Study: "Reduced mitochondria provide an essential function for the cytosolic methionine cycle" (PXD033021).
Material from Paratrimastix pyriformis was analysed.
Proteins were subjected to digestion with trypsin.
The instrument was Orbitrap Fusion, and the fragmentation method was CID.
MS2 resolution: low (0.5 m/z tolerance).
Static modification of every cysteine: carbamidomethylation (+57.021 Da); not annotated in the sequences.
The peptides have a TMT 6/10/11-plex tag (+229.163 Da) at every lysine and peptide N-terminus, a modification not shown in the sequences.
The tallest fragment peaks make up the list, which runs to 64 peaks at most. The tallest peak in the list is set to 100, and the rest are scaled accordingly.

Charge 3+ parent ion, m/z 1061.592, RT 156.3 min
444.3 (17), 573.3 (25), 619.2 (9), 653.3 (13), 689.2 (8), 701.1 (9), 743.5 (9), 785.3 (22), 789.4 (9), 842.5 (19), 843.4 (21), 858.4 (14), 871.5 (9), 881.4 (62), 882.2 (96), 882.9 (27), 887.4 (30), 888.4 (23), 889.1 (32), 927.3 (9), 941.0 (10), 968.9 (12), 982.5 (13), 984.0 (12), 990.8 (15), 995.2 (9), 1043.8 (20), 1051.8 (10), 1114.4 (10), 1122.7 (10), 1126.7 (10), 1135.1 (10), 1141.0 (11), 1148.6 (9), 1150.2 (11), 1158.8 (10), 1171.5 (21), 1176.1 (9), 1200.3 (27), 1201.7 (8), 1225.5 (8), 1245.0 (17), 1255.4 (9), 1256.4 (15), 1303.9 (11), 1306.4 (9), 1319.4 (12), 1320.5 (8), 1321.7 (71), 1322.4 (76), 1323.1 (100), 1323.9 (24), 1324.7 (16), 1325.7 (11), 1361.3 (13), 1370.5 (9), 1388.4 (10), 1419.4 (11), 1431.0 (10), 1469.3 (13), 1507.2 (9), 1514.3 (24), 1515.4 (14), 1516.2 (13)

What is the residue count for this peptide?
It contains 22 residues.

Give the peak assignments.
887.4 [y6+], 1431.0 [y9+], 789.4 [y10++], 1122.7 [y15++], 1171.5 [y16++], 1256.4 [y18++], 1370.5 [y20++], 444.3 [b2+], 573.3 [b3+], 785.3 [b5+], 842.5 [b6+], 1148.6 [b16++], 1319.4 [b19++]

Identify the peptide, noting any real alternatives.
VDEVLGPFNELYFSVKPDEGIK
Match probability: 99%

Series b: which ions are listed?
b2, b3, b5, b6, b16 and b19.

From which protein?
H/ACA ribonucleoprotein complex subunit (PAPYR_1175, A0ABQ8USB6), residues 84 to 105.

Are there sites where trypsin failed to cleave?
Missed sites: 0.

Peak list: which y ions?
y6, y9, y10, y15, y16, y18 and y20.